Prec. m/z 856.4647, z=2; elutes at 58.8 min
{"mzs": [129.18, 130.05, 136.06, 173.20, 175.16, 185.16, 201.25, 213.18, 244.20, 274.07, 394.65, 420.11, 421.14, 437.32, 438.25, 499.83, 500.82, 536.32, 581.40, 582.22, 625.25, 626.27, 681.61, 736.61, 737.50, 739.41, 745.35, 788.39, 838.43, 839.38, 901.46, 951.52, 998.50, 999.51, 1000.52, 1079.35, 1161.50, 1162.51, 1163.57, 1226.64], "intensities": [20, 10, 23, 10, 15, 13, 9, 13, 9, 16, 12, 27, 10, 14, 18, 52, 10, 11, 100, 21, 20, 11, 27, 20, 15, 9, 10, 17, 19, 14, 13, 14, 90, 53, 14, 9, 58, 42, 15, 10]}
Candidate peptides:
1. VLSGEFQIVNPHLMK	probable
PTMs: none
Formula: C78H126N20O21S
Error: +1.2 ppm
Matched intensity: 14%
Cleavages seen: 7 of 14
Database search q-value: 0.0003
Precursor neutral mass: 1710.915 Da
Stretches of unproven order: V1-L2, S3-E5, P11-K15
Fragment annotation: 625.25 -> y5; 739.41 -> y6; 838.43 -> y7; 951.52 -> y8; 1079.35 -> y9; 1226.64 -> y10; 213.18 -> b2; 129.18 -> y1-H2O; 185.16 -> a2

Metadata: Derived from Xenopus laevis. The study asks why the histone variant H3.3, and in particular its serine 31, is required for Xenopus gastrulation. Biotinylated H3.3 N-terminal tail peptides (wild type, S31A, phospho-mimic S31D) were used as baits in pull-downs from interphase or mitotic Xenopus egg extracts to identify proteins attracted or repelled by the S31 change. Conditions of this sample: material: egg extract; extract: biotinylated H3.3 N-terminal tail peptide pull-down, streptavidin beads. The protein sample was treated with trypsin for digestion. Acquisition details: instrument Orbitrap Fusion, fragmentation HCD. Fragment masses are of low resolution, good to about 0.5 m/z.